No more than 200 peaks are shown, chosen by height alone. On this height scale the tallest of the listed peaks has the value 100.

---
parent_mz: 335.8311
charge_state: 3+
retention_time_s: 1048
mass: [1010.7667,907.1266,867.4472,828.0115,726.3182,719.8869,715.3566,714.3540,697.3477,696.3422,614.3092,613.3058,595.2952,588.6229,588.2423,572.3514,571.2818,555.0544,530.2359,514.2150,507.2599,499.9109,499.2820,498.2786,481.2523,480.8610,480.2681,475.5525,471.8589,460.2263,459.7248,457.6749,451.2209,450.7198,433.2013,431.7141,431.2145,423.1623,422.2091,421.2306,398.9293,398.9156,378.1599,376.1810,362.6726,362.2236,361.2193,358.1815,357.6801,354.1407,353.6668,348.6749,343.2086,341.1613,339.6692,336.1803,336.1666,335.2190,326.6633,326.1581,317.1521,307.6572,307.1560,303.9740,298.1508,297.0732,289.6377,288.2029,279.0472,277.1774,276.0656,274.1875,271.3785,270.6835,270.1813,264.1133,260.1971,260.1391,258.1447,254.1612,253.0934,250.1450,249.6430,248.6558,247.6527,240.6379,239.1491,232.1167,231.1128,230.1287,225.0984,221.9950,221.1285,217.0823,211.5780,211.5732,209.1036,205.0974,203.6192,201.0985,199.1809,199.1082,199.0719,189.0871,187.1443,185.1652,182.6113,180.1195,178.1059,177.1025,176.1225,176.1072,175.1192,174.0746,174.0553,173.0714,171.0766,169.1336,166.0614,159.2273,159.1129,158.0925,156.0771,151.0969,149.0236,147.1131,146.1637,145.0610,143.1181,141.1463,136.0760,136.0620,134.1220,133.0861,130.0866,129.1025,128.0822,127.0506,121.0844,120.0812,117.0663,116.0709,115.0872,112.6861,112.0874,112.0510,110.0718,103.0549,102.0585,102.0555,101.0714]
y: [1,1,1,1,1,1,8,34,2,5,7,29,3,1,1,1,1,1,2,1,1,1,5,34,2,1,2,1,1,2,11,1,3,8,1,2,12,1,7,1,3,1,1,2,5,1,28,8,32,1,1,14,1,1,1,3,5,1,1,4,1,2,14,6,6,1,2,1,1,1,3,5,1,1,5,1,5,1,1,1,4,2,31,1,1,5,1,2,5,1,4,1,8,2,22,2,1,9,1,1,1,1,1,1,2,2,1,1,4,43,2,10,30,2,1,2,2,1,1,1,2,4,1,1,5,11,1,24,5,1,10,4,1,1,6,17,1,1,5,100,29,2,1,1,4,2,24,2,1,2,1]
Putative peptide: SGFTDHSVR
Confidence: secure
Mods: none | Molecular formula: C42H64N14O15 | Error: +3.9 ppm | Cleavages seen: 8 of 8 | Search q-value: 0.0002
Marked peaks: 110.0718 = Imm-H | 112.0874 = Imm-R-NH3 | 117.0663 = a2 | 120.0812 = Imm-F | 121.0844 = Imm-F isotope | 127.0506 = b2-H2O | 145.0610 = b2 | 158.0925 = y1-NH3 | 175.1192 = y1 | 176.1225 = y1 isotope | 177.1025 = internal GF-CO | 178.1059 = internal GF-CO isotope | 189.0871 = internal TD-CO | 199.0719 = internal TD-H2O | 205.0974 = internal GF | 217.0823 = internal TD | 225.0984 = internal HS | 240.6379 = y4-H2O++ | 249.6430 = y4++ | 250.1450 = y4++ isotope | 253.0934 = internal DH | 274.1875 = y2 | 298.1508 = y5-H2O++ | 307.1560 = y5++ | 307.6572 = y5++ isotope | 343.2086 = y3-H2O | 348.6749 = y6-H2O++ | 354.1407 = internal TDH | 357.6801 = y6++ | 358.1815 = y6++ isotope | 361.2193 = y3 | 362.2236 = y3 isotope | 422.2091 = y7-H2O++ | 431.2145 = y7++ | 431.7141 = y7++ isotope | 450.7198 = y8-H2O++ | 451.2209 = y8-H2O++ isotope | 459.7248 = y8++ | 460.2263 = y8++ isotope | 480.2681 = y4-H2O | 481.2523 = y4-NH3 | 498.2786 = y4 | 499.2820 = y4 isotope | 595.2952 = y5-H2O | 613.3058 = y5 | 614.3092 = y5 isotope | 696.3422 = y6-H2O | 697.3477 = y6-H2O isotope | 714.3540 = y6 | 715.3566 = y6 isotope

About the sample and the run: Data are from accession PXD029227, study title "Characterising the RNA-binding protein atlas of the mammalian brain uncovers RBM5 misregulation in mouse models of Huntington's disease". Source organism: Mus musculus. Protein digestion was performed with trypsin. Spectra were acquired by HCD fragmentation.